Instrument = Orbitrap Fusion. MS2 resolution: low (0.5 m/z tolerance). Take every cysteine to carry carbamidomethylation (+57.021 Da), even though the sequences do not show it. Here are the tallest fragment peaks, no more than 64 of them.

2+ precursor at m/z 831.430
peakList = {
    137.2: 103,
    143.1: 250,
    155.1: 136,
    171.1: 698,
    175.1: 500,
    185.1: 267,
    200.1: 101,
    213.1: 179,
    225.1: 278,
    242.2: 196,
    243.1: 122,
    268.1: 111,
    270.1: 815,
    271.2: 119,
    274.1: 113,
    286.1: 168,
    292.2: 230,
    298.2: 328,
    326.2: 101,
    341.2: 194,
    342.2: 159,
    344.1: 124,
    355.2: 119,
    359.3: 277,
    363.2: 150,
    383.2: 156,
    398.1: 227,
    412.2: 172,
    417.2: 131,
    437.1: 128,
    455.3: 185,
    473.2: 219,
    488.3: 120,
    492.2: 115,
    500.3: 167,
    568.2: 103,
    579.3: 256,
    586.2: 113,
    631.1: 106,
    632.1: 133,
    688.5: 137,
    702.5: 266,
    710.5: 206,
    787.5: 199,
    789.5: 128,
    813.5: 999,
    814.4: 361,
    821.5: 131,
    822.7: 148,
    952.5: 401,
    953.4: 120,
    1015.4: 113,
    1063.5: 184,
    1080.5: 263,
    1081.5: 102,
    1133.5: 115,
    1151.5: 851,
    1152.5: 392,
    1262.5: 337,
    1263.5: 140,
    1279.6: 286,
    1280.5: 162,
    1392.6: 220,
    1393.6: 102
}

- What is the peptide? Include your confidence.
  AVVLQAQNQMSEAHK(+8) 99%

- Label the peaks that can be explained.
  143.1 a2, 155.1 y1, 171.1 b2, 242.2 a3, 270.1 b3, 274.1 y2-H2O, 292.2 y2, 355.2 a4, 363.2 y3, 383.2 b4, 492.2 y4, 579.3 y5, 710.5 b7 or y6, 822.7 precursor-H2O 2+, 952.5 y8, 953.4 y8 isotope, 1080.5 y9, 1081.5 y9 isotope, 1133.5 y10-H2O, 1151.5 y10, 1152.5 y10 isotope, 1262.5 y11-NH3, 1263.5 y11-NH3 isotope, 1279.6 y11, 1280.5 y11 isotope, 1392.6 y12, 1393.6 y12 isotope

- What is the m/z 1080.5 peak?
  m/z 1080.5 corresponds to y9, i.e. the last 9 residues (QNQMSEAHK), charge 1+.

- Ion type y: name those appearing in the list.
  y1, y2, y3, y4, y5, y8, y9, y10, y11 and y12.